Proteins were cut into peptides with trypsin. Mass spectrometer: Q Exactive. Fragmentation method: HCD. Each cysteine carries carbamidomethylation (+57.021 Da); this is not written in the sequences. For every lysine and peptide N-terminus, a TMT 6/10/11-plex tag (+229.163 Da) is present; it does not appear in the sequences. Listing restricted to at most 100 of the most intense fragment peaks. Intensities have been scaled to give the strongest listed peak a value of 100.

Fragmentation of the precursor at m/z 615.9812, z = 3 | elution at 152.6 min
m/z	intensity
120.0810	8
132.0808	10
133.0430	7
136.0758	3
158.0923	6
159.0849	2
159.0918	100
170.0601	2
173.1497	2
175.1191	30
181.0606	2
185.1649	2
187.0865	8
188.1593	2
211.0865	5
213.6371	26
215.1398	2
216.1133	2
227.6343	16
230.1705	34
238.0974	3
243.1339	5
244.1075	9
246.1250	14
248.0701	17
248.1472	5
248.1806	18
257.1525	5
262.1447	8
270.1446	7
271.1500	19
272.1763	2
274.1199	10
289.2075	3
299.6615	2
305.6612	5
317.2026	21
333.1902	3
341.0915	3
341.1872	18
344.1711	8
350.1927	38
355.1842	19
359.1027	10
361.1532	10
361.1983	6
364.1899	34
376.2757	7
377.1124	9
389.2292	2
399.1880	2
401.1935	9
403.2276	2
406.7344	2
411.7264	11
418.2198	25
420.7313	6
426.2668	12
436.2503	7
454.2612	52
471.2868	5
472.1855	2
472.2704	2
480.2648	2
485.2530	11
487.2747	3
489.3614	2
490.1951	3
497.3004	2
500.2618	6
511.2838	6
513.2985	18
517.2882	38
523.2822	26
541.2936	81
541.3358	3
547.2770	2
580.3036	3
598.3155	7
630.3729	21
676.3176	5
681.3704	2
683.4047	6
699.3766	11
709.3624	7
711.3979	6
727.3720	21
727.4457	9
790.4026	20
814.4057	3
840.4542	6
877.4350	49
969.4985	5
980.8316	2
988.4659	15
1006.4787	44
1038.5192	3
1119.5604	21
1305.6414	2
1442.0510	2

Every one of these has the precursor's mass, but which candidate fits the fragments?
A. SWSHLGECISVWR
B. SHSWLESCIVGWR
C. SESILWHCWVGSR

Pick B, SHSWLESCIVGWR.

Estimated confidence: 99%
Assignments: y1 = 175.1191, y2 = 361.1983, y3 = 418.2198, y4 = 517.2882, y5 = 630.3729, y6 = 790.4026, y7 = 877.4350, y8 = 1006.4787, y9 = 1119.5604, y10 = 1305.6414, b1 = 317.2026, b2 = 454.2612, b2^2+ = 227.6343, b3 = 541.2936, b3^2+ = 271.1500, b4 = 727.3720, b4^2+ = 364.1899, b5 = 840.4542, b5^2+ = 420.7313, b6 = 969.4985, b6^2+ = 485.2530, y1-NH3 = 158.0923, y2-NH3 = 344.1711, y3-NH3 = 401.1935, y4-NH3 = 500.2618, y8-H2O = 988.4659, b2-H2O = 436.2503, b3-H2O = 523.2822, b3-H2O^2+ = 262.1447, b4-H2O = 709.3624, b4-H2O^2+ = 355.1842, b5-H2O^2+ = 411.7264, b7-H2O = 1038.5192, a1 = 289.2075, a2 = 426.2668, a3 = 513.2985, a4 = 699.3766, LE-CO internal = 215.1398, GW-CO internal = 216.1133, LE internal = 243.1339, GW internal = 244.1075, SW-CO internal = 246.1250, SC internal = 248.0701, SW internal = 274.1199, ESC-H2O internal = 359.1027, SCI internal = 361.1532, ESC internal = 377.1124, LESC internal = 490.1951, imm. C(cam) = 133.0430, imm. W = 159.0918, whole tag = 230.1705